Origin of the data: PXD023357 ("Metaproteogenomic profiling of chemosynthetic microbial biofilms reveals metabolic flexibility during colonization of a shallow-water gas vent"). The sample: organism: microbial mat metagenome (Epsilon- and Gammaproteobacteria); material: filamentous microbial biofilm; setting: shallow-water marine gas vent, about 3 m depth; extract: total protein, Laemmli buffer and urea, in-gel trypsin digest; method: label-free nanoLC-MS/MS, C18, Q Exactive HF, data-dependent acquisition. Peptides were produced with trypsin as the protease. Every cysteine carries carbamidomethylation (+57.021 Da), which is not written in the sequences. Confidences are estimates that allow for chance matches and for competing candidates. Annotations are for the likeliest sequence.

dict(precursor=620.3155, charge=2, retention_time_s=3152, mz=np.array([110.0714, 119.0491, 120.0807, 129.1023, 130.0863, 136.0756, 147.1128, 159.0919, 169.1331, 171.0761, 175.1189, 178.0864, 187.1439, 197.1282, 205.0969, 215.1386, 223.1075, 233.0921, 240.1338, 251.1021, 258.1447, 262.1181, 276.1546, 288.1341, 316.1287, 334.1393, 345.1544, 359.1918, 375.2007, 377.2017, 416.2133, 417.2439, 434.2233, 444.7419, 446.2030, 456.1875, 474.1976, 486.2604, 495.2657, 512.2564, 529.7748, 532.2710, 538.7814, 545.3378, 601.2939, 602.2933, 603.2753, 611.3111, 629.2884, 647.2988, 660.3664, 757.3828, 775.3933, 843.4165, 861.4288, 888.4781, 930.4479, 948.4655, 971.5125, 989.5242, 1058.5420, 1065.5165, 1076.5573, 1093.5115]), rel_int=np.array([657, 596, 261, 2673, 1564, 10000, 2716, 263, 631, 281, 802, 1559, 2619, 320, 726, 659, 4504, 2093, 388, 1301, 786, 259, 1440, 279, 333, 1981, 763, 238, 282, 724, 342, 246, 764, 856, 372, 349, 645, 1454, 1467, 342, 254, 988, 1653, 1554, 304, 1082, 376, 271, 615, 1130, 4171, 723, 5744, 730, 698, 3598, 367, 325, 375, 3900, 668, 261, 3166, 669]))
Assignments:
* 147.11 = y1
* 276.15 = y2
* 545.34 = y4
* 660.37 = y5
* 775.39 = y6
* 888.48 = y7
* 444.74 = y7^2
* 989.52 = y8
* 495.27 = y8^2
* 1076.56 = y9
* 538.78 = y9^2
* 251.10 = b2
* 1093.51 = b9
* 129.10 = y1-18
* 130.09 = y1-17
* 258.14 = y2-18
* 757.38 = y6-18
* 971.51 = y8-18
* 486.26 = y8-18^2
* 1058.54 = y9-18
* 529.77 = y9-18^2
* 233.09 = b2-18
* 334.14 = b3-18
* 223.11 = a2
* 1065.52 = a9
* 611.31 = precursor-18^2
* 187.14 = int(TI-28)
* 197.13 = int(TI-18)
* 215.14 = int(TI)
* 136.08 = imm(Y)
Proposed sequence: YSTIDDRLEK
Reliability: 99%
Other possibilities: nothing close
Error: +1.7 ppm
Bond coverage: 8 of 9
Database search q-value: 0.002
Measured neutral mass: 1238.616 Da